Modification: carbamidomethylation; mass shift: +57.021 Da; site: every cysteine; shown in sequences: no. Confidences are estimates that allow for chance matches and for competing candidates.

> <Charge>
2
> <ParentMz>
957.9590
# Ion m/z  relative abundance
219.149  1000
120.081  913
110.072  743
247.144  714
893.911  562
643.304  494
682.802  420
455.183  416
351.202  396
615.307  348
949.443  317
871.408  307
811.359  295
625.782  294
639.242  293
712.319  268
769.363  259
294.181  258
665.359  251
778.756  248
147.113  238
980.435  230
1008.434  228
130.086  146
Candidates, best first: {"VFMQHIDVLENSLGFK with a calcium ion in place of two protons (+37.947 Da) (unlocalised)": "90%"}
Precursor neutral mass: 1913.903 Da
Annotation:
ion	m/z
a2	219.149
imm F	120.081
imm H	110.072
b2	247.144
b5	643.304
b11 2+	682.802
y3	351.202
a5	615.307
precursor-NH3 2+	949.443
b7	871.408
b14 2+	811.359
b10 2+	625.782
y13 2+	769.363
y2	294.181
y6	665.359
y1	147.113
y1-NH3	130.086

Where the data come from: Species: Rattus norvegicus. Sample details: method: nanoLC-MS/MS, data-dependent acquisition, label-free. Cleaved with trypsin.